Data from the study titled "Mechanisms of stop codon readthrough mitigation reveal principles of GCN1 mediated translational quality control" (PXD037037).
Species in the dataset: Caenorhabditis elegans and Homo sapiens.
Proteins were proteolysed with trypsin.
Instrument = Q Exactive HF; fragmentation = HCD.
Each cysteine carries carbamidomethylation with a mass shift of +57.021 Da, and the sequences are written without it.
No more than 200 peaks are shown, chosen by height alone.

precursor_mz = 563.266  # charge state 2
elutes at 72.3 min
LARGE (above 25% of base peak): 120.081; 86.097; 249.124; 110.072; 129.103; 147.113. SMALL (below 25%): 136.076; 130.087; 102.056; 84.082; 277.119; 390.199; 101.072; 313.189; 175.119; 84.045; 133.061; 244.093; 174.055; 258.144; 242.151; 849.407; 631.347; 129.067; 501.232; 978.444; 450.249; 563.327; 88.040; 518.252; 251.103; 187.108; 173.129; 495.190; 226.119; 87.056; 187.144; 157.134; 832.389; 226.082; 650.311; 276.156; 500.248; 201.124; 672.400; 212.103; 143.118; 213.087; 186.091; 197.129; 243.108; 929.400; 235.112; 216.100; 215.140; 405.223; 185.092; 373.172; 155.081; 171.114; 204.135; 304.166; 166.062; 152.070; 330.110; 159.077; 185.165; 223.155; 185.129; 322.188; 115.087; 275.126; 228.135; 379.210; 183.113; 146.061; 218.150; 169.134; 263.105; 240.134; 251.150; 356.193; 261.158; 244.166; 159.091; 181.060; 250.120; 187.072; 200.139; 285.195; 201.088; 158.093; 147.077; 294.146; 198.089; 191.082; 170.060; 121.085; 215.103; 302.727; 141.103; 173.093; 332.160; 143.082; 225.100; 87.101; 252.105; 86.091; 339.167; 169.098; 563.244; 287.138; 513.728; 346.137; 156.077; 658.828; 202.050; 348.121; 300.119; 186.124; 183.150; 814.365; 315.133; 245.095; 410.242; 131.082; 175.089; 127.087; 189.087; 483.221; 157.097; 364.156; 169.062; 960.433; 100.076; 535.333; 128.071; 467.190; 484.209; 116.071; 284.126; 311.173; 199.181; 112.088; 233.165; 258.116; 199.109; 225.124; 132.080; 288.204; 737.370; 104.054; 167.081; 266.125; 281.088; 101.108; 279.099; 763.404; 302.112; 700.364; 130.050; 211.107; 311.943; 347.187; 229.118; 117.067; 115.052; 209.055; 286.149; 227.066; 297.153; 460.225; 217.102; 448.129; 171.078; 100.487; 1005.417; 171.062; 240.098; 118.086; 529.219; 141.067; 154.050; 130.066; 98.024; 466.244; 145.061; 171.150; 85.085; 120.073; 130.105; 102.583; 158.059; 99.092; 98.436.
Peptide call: FEW[+31.9898]LQNEK - 90%
Molecular formula: C51H72N12O17
Monoisotopic mass: 1124.5138 Da
Explained intensity: 50%
Bonds covered: 7 of 7
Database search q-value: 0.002
Organism: Caenorhabditis elegans
Neutral mass: 1124.517 Da
Ions assigned: {"147.113": "y1", "276.156": "y2", "390.199": "y3", "518.252": "y4", "631.347": "y5", "849.407": "y6", "978.444": "y7", "277.119": "b2", "495.190": "b3", "129.103": "y1-H2O", "130.087": "y1-NH3", "258.144": "y2-H2O", "373.172": "y3-NH3", "500.248": "y4-H2O", "501.232": "y4-NH3", "832.389": "y6-NH3", "960.433": "y7-H2O", "249.124": "a2", "467.190": "a3", "216.100": "int. NE-CO", "226.082": "int. NE-H2O", "242.151": "int. LQ", "243.108": "int. QN", "244.093": "int. NE", "304.166": "int. W[+31.9898]L-CO", "330.110": "int. EW[+31.9898]-H2O", "332.160": "int. W[+31.9898]L", "348.121": "int. EW[+31.9898]", "356.193": "int. LQN", "84.045": "imm(E-H2O)", "84.082": "imm(K-NH3)", "86.097": "imm(L/I)", "87.056": "imm(N)", "101.072": "imm(Q)", "101.108": "imm(K)", "102.056": "imm(E)", "120.081": "imm(F)", "159.091": "imm(W)", "85.085": "imm(K-NH3)+i", "87.101": "imm(L/I)+i", "121.085": "imm(F)+i", "217.102": "int. NE-CO+i", "245.095": "int. NE+i"}